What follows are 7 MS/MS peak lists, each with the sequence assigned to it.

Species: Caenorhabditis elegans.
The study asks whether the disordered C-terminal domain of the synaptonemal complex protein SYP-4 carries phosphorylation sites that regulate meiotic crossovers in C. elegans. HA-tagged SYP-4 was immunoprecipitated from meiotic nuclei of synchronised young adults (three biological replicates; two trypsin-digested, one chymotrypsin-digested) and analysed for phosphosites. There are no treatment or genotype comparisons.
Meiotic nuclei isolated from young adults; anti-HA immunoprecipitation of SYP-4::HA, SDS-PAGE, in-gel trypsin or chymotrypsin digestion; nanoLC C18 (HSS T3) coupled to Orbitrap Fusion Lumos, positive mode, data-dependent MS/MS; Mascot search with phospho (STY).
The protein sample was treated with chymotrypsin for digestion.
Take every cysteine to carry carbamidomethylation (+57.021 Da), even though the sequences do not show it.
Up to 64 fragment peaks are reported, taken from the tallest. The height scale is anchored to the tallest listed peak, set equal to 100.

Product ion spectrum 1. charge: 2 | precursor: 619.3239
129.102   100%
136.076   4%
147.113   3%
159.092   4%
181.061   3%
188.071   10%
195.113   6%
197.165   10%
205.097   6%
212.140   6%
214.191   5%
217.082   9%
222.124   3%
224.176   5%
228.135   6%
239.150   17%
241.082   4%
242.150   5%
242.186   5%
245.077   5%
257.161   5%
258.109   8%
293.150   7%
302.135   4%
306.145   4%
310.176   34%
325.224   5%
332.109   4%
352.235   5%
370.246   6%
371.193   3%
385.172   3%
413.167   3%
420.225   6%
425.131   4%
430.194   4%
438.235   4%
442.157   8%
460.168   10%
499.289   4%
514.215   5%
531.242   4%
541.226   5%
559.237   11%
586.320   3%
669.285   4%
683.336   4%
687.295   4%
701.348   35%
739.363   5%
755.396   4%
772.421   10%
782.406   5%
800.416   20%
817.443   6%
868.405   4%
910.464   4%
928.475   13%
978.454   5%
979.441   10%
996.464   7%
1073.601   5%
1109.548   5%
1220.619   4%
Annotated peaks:
| m/z | ion |
|---|---|
| 310.176 | y2 +KY |
| 438.235 | y3 +Q |
| 739.363 | y6 +SDV |
| 868.405 | y7 +E |
| 996.464 | y8 +Q |
| 1109.548 | y9 +I |
| 242.186 | b2 +KI |
| 370.246 | b3 +Q |
| 499.289 | b4 +E |
| 586.320 | b5 +S |
| 701.348 | b6 +D |
| 800.416 | b7 +V |
| 928.475 | b8 +Q |
| 293.150 | y2-NH3 |
| 420.225 | y3-H2O |
| 978.454 | y8-H2O |
| 979.441 | y8-NH3 |
| 224.176 | b2-H2O |
| 352.235 | b3-H2O |
| 683.336 | b6-H2O |
| 782.406 | b7-H2O |
| 910.464 | b8-H2O |
| 214.191 | a2 |
| 772.421 | a7 |
| 302.135 | int. SDV |
| 332.109 | int. ESD |
| 371.193 | int. IQE |
| 430.194 | int. SDVQ |
| 460.168 | int. QESD |
| 136.076 | immonium Y |
Best hit: KIQESDVQKY
Chance of being right: 99%
Monoisotopic mass: 1236.6350 Da; Cleavages seen: 8 of 9; Termini: one end was not made by the enzyme; Residues whose order the peaks leave open: K9-Y10

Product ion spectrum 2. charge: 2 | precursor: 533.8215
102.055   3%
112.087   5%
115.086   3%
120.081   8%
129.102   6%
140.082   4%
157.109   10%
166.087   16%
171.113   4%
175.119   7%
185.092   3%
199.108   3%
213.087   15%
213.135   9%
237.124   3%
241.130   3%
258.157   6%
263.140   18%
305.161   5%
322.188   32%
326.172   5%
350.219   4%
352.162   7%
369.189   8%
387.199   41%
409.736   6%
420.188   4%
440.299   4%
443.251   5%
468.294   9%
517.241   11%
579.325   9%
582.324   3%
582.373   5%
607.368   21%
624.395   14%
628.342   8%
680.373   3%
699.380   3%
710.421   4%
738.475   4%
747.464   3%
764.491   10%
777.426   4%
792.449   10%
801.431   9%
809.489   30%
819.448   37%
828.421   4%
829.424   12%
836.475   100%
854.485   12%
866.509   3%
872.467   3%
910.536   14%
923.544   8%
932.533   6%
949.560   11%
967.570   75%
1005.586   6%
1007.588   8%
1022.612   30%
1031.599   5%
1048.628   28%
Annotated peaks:
| m/z | ion |
|---|---|
| 443.251 | y4 |
| 809.489 | y7 +PIR |
| 910.536 | y8 +T |
| 258.157 | b2 +RT |
| 468.294 | b4 +PI |
| 624.395 | b5 +R |
| 836.475 | b7 +PD |
| 949.560 | b8 +L |
| 582.324 | y5-NH3 |
| 241.130 | b2-NH3 |
| 607.368 | b5-NH3 |
| 819.448 | b7-NH3 |
| 409.736 | b7-H2O++ |
| 932.533 | b8-NH3 |
| 440.299 | a4 |
| 326.172 | int. PDL |
| 369.189 | int. RPD |
| 579.325 | int. PIRPD |
| 112.087 | immonium R-NH3 |
Best hit: RTPIRPDLV
Chance of being right: 99%
Monoisotopic mass: 1065.6295 Da; Cleavages seen: 6 of 8; Termini: one end was not made by the enzyme; Residues whose order the peaks leave open: P3-I4, P6-D7

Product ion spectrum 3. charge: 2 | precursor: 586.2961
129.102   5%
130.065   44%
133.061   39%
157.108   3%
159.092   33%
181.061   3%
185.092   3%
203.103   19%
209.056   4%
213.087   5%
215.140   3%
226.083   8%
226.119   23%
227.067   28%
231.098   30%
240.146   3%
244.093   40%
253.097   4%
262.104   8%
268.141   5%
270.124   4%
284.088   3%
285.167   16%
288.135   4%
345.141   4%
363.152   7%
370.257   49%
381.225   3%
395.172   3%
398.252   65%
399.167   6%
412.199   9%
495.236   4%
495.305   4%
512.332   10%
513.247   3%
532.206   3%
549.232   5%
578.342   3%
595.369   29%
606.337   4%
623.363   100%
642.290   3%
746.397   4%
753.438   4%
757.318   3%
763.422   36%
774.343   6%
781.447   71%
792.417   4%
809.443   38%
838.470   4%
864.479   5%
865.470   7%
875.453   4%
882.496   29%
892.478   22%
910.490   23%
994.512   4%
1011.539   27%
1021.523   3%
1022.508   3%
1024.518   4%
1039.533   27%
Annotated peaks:
| m/z | ion |
|---|---|
| 133.061 | y1 +N |
| 262.104 | y2 +E |
| 363.152 | y3 +T |
| 549.232 | y4 +W |
| 774.343 | y6 +PQ |
| 285.167 | b2 +RQ |
| 398.252 | b3 +L |
| 495.305 | b4 +P |
| 623.363 | b5 +Q |
| 809.443 | b6 +W |
| 910.490 | b7 +T |
| 1039.533 | b8 +E |
| 244.093 | y2-H2O |
| 345.141 | y3-H2O |
| 532.206 | y4-NH3 |
| 757.318 | y6-NH3 |
| 268.141 | b2-NH3 |
| 381.225 | b3-NH3 |
| 606.337 | b5-NH3 |
| 792.417 | b6-NH3 |
| 892.478 | b7-H2O |
| 1021.523 | b8-H2O |
| 1022.508 | b8-NH3 |
| 370.257 | a3 |
| 595.369 | a5 |
| 781.447 | a6 |
| 882.496 | a7 |
| 1011.539 | a8 |
| 203.103 | int. TE-CO |
| 213.087 | int. TE-H2O |
| 226.119 | int. PQ |
| 231.098 | int. TE |
| 270.124 | int. WT-H2O |
| 288.135 | int. WT |
| 412.199 | int. PQW |
| 513.247 | int. PQWT |
| 642.290 | int. PQWTE |
| 159.092 | immonium W |
Best hit: RQLPQWTEN
Chance of being right: 99%
Monoisotopic mass: 1170.5782 Da; Cleavages seen: 7 of 8; Termini: one end was not made by the enzyme; Residues whose order the peaks leave open: R1-Q2

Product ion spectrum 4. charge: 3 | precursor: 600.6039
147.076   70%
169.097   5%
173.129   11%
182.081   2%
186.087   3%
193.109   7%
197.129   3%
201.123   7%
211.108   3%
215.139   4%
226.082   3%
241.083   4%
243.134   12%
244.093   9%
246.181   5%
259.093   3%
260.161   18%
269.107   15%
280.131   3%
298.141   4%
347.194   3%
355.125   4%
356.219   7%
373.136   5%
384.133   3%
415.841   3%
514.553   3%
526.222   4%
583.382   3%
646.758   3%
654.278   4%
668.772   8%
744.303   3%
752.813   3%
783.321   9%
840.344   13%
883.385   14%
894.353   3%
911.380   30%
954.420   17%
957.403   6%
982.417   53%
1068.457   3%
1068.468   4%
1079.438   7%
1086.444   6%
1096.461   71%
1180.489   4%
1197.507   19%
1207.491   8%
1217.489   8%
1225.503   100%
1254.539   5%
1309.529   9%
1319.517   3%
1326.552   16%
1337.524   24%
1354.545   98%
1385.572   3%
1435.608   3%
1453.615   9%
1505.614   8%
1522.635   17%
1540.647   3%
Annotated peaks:
| m/z | ion |
|---|---|
| 147.076 | y1 +Q |
| 260.161 | y2 +L |
| 347.194 | y3 +S |
| 269.107 | b2 +HM |
| 384.133 | b3 +D |
| 654.278 | b5 +RN |
| 783.321 | b6 +E |
| 840.344 | b7 +G |
| 911.380 | b8 +A |
| 982.417 | b9 +A |
| 1096.461 | b10 +N |
| 1225.503 | b11 +E |
| 1354.545 | b12 +E |
| 1453.615 | b13 +V |
| 1540.647 | b14 +S |
| 243.134 | y2-NH3 |
| 894.353 | b8-NH3 |
| 1079.438 | b10-NH3 |
| 1207.491 | b11-H2O |
| 1337.524 | b12-NH3 |
| 668.772 | b12-H2O++ |
| 1435.608 | b13-H2O |
| 1522.635 | b14-H2O |
| 883.385 | a8 |
| 954.420 | a9 |
| 1068.468 | a10 |
| 1197.507 | a11 |
| 1326.552 | a12 |
| 173.129 | int. SL-CO |
| 186.087 | int. AN |
| 201.123 | int. SL |
| 226.082 | int. NE-H2O |
| 241.083 | int. EE-H2O |
| 244.093 | int. NE |
| 259.093 | int. EE |
| 355.125 | int. NEE-H2O |
| 373.136 | int. NEE |
Best hit: HMDRNEGAANEEVSLQ
Chance of being right: 99%
Monoisotopic mass: 1798.7904 Da; Cleavages seen: 13 of 15; Termini: one end was not made by the enzyme; Residues whose order the peaks leave open: H1-M2, R4-N5

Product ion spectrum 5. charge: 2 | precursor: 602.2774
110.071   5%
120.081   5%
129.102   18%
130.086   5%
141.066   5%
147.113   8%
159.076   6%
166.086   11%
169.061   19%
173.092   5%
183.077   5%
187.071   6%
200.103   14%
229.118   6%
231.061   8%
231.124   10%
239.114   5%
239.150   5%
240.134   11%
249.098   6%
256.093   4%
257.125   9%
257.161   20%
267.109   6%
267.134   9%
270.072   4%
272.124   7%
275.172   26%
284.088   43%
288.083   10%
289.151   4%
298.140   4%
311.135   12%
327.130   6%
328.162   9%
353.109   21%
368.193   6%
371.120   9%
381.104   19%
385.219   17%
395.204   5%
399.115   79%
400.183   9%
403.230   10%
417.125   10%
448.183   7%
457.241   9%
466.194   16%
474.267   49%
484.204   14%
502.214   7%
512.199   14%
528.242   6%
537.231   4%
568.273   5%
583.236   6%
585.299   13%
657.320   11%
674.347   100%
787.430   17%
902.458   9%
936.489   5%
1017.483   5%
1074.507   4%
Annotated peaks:
| m/z | ion |
|---|---|
| 147.113 | y1 +K |
| 275.172 | y2 +Q |
| 403.230 | y3 +Q |
| 474.267 | y4 +A |
| 674.347 | y6 +AE |
| 787.430 | y7 +L |
| 902.458 | y8 +D |
| 1017.483 | y9 +D |
| 1074.507 | y10 +G |
| 187.071 | b2 +EG |
| 417.125 | b4 +DD |
| 129.102 | y1-H2O |
| 130.086 | y1-NH3 |
| 257.161 | y2-H2O |
| 385.219 | y3-H2O |
| 457.241 | y4-NH3 |
| 585.299 | y5-H2O |
| 657.320 | y6-NH3 |
| 169.061 | b2-H2O |
| 284.088 | b3-H2O |
| 399.115 | b4-H2O |
| 512.199 | b5-H2O |
| 583.236 | b6-H2O |
| 159.076 | a2 |
| 200.103 | int. AQ |
| 229.118 | int. DL |
| 231.061 | int. DD |
| 257.125 | int. QQ |
| 272.124 | int. AEA |
| 288.083 | int. GDD |
| 328.162 | int. AQQ |
| 400.183 | int. AEAQ |
Best hit: EGDDLAEAQQK
Chance of being right: 99%
Monoisotopic mass: 1202.5415 Da; Cleavages seen: 9 of 10; Termini: one end was not made by the enzyme; Residues whose order the peaks leave open: A6-E7

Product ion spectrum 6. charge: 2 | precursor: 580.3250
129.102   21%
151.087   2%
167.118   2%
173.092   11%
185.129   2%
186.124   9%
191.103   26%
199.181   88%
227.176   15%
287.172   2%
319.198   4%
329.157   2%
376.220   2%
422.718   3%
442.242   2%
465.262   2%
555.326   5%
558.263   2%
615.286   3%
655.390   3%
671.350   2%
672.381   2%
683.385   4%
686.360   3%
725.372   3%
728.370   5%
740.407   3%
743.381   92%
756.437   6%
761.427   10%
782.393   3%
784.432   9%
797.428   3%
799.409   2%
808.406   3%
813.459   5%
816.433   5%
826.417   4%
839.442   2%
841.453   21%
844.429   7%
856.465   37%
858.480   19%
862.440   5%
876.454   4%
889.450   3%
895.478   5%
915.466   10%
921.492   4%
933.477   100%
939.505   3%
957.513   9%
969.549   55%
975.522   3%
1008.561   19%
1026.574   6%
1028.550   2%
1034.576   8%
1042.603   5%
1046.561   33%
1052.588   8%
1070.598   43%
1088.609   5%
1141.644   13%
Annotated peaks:
| m/z | ion |
|---|---|
| 191.103 | y2 +TA |
| 319.198 | y3 +K |
| 376.220 | y4 +G |
| 761.427 | y7 +RQT |
| 876.454 | y8 +D |
| 933.477 | y9 +G |
| 1046.561 | y10 +I |
| 227.176 | b2 +II |
| 555.326 | b5 +GDR |
| 683.385 | b6 +Q |
| 784.432 | b7 +T |
| 841.453 | b8 +G |
| 969.549 | b9 +K |
| 1070.598 | b10 +T |
| 173.092 | y2-H2O |
| 915.466 | y9-H2O |
| 1028.550 | y10-H2O |
| 1052.588 | b10-H2O |
| 199.181 | a2 |
| 655.390 | a6 |
| 756.437 | a7 |
| 813.459 | a8 |
| 1042.603 | a10 |
| 186.124 | int. GK |
| 287.172 | int. TGK |
| 329.157 | int. GDR |
| 442.242 | int. IGDR |
Best hit: IIGDRQTGKTA
Chance of being right: 99%
Monoisotopic mass: 1158.6357 Da; Cleavages seen: 10 of 10; Termini: one end was not made by the enzyme; Residues whose order the peaks leave open: none

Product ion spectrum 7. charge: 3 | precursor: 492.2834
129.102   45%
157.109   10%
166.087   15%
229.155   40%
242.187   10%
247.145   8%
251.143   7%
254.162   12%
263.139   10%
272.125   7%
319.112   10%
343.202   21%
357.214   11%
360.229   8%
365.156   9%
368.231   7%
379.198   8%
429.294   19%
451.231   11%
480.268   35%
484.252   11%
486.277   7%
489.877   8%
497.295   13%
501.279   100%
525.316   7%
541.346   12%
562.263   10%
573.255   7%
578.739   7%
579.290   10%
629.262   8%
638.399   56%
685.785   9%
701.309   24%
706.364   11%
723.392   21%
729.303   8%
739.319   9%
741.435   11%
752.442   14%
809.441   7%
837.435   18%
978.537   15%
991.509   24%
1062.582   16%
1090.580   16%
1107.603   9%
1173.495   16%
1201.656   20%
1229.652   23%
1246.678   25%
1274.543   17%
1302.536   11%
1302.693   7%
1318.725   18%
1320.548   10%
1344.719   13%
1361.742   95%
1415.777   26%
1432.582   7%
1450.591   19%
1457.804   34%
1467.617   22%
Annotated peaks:
| m/z | ion |
|---|---|
| 229.155 | y2 +PL |
| 541.346 | y5 +GVR |
| 638.399 | y6 +P |
| 752.442 | y7 +N |
| 978.537 | y9 +PE |
| 1318.725 | y12 +SPR |
| 497.295 | b4 |
| 723.392 | b6 +PE |
| 837.435 | b7 +N |
| 991.509 | b9 +PG |
| 1090.580 | b10 +V |
| 1246.678 | b11 +R |
| 368.231 | y3-NH3 |
| 480.268 | b4-NH3 |
| 706.364 | b6-NH3 |
| 1229.652 | b11-NH3 |
| 809.441 | a7 |
| 1062.582 | a10 |
| 486.277 | parent-H2O+++ |
Best hit: RSPRPENPGVRPL
Chance of being right: 90%
Monoisotopic mass: 1473.8164 Da; Cleavages seen: 8 of 12; Termini: one end was not made by the enzyme; Residues whose order the peaks leave open: S2-R4, P5-E6, P12-L13